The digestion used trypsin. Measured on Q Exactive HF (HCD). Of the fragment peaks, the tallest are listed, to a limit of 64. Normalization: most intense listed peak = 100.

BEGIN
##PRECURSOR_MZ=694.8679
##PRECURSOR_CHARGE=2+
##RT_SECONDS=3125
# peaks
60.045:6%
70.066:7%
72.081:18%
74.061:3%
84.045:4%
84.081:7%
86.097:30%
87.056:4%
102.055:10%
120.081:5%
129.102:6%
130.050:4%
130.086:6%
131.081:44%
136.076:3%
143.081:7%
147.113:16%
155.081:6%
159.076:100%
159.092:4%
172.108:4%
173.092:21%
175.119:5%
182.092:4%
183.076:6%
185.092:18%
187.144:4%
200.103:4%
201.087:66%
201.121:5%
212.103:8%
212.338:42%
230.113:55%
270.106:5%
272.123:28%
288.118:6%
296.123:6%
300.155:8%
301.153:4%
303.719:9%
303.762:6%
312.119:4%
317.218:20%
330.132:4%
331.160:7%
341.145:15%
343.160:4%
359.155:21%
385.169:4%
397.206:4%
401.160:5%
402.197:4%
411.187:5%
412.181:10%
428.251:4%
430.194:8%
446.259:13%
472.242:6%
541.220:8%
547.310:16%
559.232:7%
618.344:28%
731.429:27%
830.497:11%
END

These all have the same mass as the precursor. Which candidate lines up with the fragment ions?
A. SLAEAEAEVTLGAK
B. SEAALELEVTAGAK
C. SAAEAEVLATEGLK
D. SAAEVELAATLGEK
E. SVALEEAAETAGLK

C, SAAEAEVLATEGLK. Matched b and y ions: 3 for A, 4 for B, 12 for C, 7 for D and 3 for E.

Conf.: 0.99
Labelled peaks: 159.08 [b2] | 201.09 [int AE] | 230.11 [b3] | 131.08 [a2] | 86.10 [immonium L/I] | 272.12 [int AAE] | 618.34 [y6] | 731.43 [y7] | 173.09 [int AT] | 359.16 [b4] | 317.22 [y3] | 72.08 [immonium V] | 547.31 [y5] | 147.11 [y1] | 341.15 [b4-H2O] | 446.26 [y4] | 830.50 [y8] | 102.06 [immonium E] | 412.18 [b5-H2O] | 541.22 [b6-H2O] | 212.10 [b3-H2O] | 300.16 [int AEV] | 430.19 [b5] | 143.08 [int AA] | 331.16 [a4] | 84.08 [immonium K-NH3] | 559.23 [b6] | 155.08 [int AT-H2O] | 288.12 [int TEG] | 183.08 [int AE-H2O] | 130.09 [y1-NH3] | 129.10 [y1-H2O] | 60.05 [a1] | 270.11 [int TEG-H2O] | 312.12 [int EAE-H2O] | 428.25 [y4-H2O] | 330.13 [int EAE] | 402.20 [a5] | 343.16 [int AAEA] | 84.05 [immonium E-H2O] | 74.06 [immonium T]